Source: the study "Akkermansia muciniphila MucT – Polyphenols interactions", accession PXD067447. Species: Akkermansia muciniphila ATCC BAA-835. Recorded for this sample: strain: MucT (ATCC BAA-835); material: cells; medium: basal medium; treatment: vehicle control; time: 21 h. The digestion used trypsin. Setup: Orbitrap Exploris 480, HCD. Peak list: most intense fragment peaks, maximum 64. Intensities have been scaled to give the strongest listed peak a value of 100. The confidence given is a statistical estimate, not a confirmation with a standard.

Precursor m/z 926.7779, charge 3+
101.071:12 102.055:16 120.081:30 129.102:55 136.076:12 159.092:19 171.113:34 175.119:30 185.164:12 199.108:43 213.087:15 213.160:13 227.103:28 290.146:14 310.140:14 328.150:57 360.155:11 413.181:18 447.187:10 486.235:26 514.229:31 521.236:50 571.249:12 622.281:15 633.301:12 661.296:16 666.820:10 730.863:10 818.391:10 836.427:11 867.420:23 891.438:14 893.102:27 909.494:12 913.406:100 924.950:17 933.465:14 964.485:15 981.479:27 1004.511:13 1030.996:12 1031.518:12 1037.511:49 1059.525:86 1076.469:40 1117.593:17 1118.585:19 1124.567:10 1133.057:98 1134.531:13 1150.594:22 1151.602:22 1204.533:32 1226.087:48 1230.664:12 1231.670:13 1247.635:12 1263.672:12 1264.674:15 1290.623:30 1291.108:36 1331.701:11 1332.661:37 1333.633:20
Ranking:
1. TPEWFGVIDSWKKQYPFSYEDR: near certain
Mods: none | Chemical formula: C132H180N30O37 | Mass error: -0.3 ppm | Share of listed intensity explained: 63% | Backbone bonds with an ion: 15 of 21 | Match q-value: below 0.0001 | From protein: Acetolactate synthase (Amuc_1650, B2UM25) | Position in protein: 360-381 | Taxon: Akkermansia muciniphila | Observed mass: 2777.312 Da
Labelled peaks: 101.071 = immonium Q, 102.055 = immonium E, 120.081 = immonium F, 136.076 = immonium Y, 159.092 = immonium W, 171.113 = a2, 175.119 = y1, 185.164 = int VI-28, 199.108 = b2, 213.160 = int VI, 227.103 = int PE, 290.146 = y2, 310.140 = b3-18, 328.150 = b3, 413.181 = int PEW, 486.235 = a4, 514.229 = b4, 633.301 = a5, 661.296 = b5, 666.820 = y10(2+), 730.863 = y11(2+), 867.420 = y13(2+), 893.102 = y21(3+), 913.406 = y7, 933.465 = b15(2+), 981.479 = y15(2+), 1030.996 = y16(2+), 1059.525 = y17(2+), 1076.469 = y8, 1133.057 = y18(2+), 1204.533 = y9, 1226.087 = y19(2+), 1290.623 = y20(2+)